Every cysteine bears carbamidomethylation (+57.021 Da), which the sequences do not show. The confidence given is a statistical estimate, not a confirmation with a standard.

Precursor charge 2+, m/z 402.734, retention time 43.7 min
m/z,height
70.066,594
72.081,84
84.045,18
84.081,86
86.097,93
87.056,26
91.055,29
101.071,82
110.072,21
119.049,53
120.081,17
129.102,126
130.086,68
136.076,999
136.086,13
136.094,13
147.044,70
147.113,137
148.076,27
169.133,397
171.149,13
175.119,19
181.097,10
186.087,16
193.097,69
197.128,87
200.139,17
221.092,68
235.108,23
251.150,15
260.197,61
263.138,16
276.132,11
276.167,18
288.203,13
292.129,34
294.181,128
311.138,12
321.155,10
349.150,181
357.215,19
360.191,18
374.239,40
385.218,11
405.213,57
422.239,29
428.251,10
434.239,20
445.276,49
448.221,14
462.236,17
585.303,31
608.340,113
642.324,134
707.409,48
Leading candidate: PVYANLK [0.99]
Mods: none
Elemental formula: C38H61N9O10
Share of listed intensity explained: 76%
Bonds covered: 6 of 6
Source protein: Uncharacterized protein (PBR_0434, D8DUF4)
Protein positions: 254-260
Specificity: one end was not made by the enzyme
Order not fixed by the main ion series: none
Ion assignments: P immonium 70.066; V immonium 72.081; K-NH3 immonium 84.081; L/I immonium 86.097; N immonium 87.056; y1-H2O 129.102; y1-NH3 130.086; Y immonium 136.076; y1 147.113; a2 169.133; int AN 186.087; b2 197.128; int YA 235.108; y2 260.197; int VY 263.138; int YAN 349.150; y3-NH3 357.215; b3 360.191; y3 374.239; y4-NH3 428.251; y4 445.276; int VYAN 448.221; int YANL 462.236; y5 608.340; y6 707.409

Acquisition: Sample species: Segatella baroniae B14. Experimental condition: strain: B14; material: cells; medium: M2-B. Protein digestion was performed with trypsin. The instrument in this experiment was Q Exactive HF; ions were fragmented by HCD.